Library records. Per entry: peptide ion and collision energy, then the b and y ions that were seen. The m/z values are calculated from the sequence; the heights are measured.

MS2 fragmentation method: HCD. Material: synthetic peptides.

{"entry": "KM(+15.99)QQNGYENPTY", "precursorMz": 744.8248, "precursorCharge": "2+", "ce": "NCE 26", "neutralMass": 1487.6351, "mz": [182.0812,276.1376,283.1288,380.1816,404.1962,494.2245,498.2162,532.2548,555.2377,603.7640,623.2672,646.2977,654.2879,703.3192,786.3304,843.3519,866.3825,957.3948,995.4251,1109.4680,1307.5685], "RelativeIntensity": [30,40,120,939,20,130,30,50,130,70,70,120,140,50,10,20,160,10,280,999,20], "ann": ["y1","b2","y2","y3","b3","y4","b8^2","b4","b9^2","b10^2","y5","b5","b11^2","b6","y6","y7","b7","y8","b8","b9","b11"]}

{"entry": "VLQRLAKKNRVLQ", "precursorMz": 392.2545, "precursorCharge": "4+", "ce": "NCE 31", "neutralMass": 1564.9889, "mz": [147.0764,213.1598,260.1605,315.1901,379.2376,403.2630,409.2666,436.2859,443.2851,451.9528,473.9805,478.8036,489.6475,515.3300,535.3456,604.3909,613.3962,629.3729,677.4255,710.4672,757.4679], "RelativeIntensity": [150,40,30,20,90,80,30,20,10,410,20,10,999,20,10,80,20,110,30,60,60], "ann": ["y1","b2","y2","y5^2","y6^2","b10^3","y10^3","b11^3","y7^2","y11^3","b12^3","y8^2","y12^3","y4","y9^2","b10^2","y10^2","y5","y11^2","b12^2","y6"]}

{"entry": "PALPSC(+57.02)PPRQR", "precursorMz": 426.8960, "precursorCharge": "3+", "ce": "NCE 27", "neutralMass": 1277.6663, "mz": [169.0972,175.1190,282.1812,450.7271,499.2534,555.7955,591.3140,653.3842], "RelativeIntensity": [280,20,60,40,999,350,380,20], "ann": ["b2","y1","b3","y7^2","y8^2","y9^2","y10^2","y5"]}

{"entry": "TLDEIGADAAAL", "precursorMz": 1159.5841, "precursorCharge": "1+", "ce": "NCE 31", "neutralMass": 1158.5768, "mz": [215.1390,330.1660,459.2086,572.2926,629.3141,700.3512,815.3781,886.4153,957.4524], "RelativeIntensity": [380,649,999,270,110,200,230,260,150], "ann": ["b2","b3","b4","b5","b6","b7","b8","b9","b10"]}

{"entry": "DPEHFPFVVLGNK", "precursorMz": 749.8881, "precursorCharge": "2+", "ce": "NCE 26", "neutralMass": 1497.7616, "mz": [147.1128,213.0870,261.1557,318.1772,342.1296,431.2613,479.1885,510.7975,530.3297,534.7611,579.3269,619.8138,626.2569,643.8482,692.3746,723.3097,776.4665,873.5193,969.4465,1020.5877,1068.5149,1157.6466,1181.5990,1238.6205,1352.6633], "RelativeIntensity": [70,30,90,130,40,120,220,10,80,30,370,20,360,110,999,20,20,649,90,300,110,80,50,40,30], "ann": ["y1","b2","y2","y3","b3","y4","b4","y9^2","y5","b9^2","y10^2","b11^2","b5","y11^2","y12^2","b6","y7","y8","b8","y9","b9","y10","b10","b11","b12"]}

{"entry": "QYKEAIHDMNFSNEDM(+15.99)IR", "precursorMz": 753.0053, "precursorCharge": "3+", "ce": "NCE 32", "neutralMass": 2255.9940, "mz": [175.1190,288.2030,292.1292,397.1791,435.2384,493.2405,514.2293,549.2667,550.2654,615.7822,679.3079,733.3879,762.8139,793.3509,880.3829,1027.4513,1141.4943,1387.5616], "RelativeIntensity": [487,85,158,183,280,256,183,85,463,122,353,122,183,560,999,475,548,207], "ann": ["y1","y2","b2","y6^2","y3","b8^2","y8^2","b4","y4","b10^2","y5","b6","y12^2","y6","y7","y8","y9","y11"]}

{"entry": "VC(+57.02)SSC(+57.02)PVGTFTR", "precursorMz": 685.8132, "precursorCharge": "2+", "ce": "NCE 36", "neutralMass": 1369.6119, "mz": [175.1190,260.1064,276.1666,347.1384,389.2163,423.2350,524.2827,581.3042,680.3726,777.4254,937.4560,1024.4880,1111.5200,1271.5507], "RelativeIntensity": [110,290,30,50,40,60,40,270,80,999,240,270,709,60], "ann": ["y1","b2","y2","b3","y7^2","y3","y4","y5","y6","y7","y8","y9","y10","y11"]}